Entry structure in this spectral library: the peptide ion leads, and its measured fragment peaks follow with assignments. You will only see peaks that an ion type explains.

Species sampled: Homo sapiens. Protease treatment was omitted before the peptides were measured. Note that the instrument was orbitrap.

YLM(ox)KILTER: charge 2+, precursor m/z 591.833
(1182.664,100) prec
(842.511,71) y7-CH4SO
(906.507,67) y7
(759.473,44) y6
(631.379,43) y5
(249.160,38) a2
(518.294,35) y4
(136.076,27) imm(Y)
(175.119,22) y1
(1019.592,19) y8
(277.155,16) b2
(86.097,16) imm(L/I)
(276.138,11) internal M(ox)K
(424.190,11) b3
(405.211,10) y3
(84.081,8) imm(K-NH3)
(601.372,3) b5-CH4SO
(665.368,2) b5
(360.191,2) b3-CH4SO
(112.088,2) imm(R-NH3)
(102.056,2) imm(E)
(158.093,2) y1-NH3
(215.139,1) internal LT
(389.223,1) internal LM(ox)K
(304.161,1) y2
Match probability: 99%

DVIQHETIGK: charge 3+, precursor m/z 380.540
(187.108,100) a2
(684.368,53) y6
(86.097,51) imm(L/I)
(110.072,21) imm(H)
(129.103,20) y1-H2O
(925.515,18) y8
(204.135,17) y2
(84.081,12) imm(K-NH3)
(418.267,10) y4
(215.102,9) b2
(547.310,9) y5
(84.044,7) imm(E-H2O)
(242.150,7) internal IQ
(147.113,7) y1
(249.098,6) internal HE-H2O
(88.040,6) a1
(130.087,6) y1-NH3
(186.124,5) y2-H2O
(101.071,5) imm(Q)
(267.108,5) internal HE
(317.217,4) y3
(368.156,4) internal HET
(406.716,4) y7++
(812.426,3) y7
(529.300,3) y5-H2O
(481.243,3) internal HETI
(666.357,3) y6-H2O
(266.124,2) internal QH
(350.146,2) internal HET-H2O
Match probability: 99%